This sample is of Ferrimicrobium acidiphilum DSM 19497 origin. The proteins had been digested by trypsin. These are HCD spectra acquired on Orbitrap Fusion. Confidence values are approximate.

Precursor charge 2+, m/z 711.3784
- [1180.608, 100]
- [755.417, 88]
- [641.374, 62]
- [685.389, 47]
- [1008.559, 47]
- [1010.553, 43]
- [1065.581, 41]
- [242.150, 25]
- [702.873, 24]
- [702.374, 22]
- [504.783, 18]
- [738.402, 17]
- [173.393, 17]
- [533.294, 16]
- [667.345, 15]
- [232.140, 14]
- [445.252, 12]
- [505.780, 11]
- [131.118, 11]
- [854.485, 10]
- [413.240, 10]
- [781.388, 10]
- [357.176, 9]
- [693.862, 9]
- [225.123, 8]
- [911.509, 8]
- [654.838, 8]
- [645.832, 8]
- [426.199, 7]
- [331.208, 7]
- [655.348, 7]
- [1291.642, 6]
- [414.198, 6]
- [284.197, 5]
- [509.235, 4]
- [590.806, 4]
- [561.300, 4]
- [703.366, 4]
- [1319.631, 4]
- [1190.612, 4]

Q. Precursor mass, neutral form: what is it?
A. Multiplying (m/z − 1.00728) by 2 gives a neutral mass of 1420.742 Da.

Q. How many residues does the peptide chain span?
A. Residues: 14.

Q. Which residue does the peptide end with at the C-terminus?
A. Arginine, symbol R.

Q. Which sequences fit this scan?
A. LQDGPGVNPVNVGR
P(correct): 0.99

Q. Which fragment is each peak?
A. 1180.608 [y12], 755.417 [y7], 641.374 [y6], 1008.559 [y10], 1065.581 [y11], 242.150 [b2], 702.873 [precursor-18^2+i], 702.374 [precursor-18^2], 504.783 [y10^2], 533.294 [y11^2], 667.345 [b7], 232.140 [y2], 445.252 [y4], 854.485 [y8], 781.388 [b8], 357.176 [b3], 225.123 [b2-17], 911.509 [y9], 654.838 [y13^2], 645.832 [y13-18^2], 331.208 [y3], 1291.642 [y13-17], 414.198 [b4], 590.806 [y12^2], 1190.612 [b12]

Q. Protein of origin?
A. Glutathione-independent formaldehyde dehydrogenase (fdhA, A0A0D8FW21), residues 27 to 40.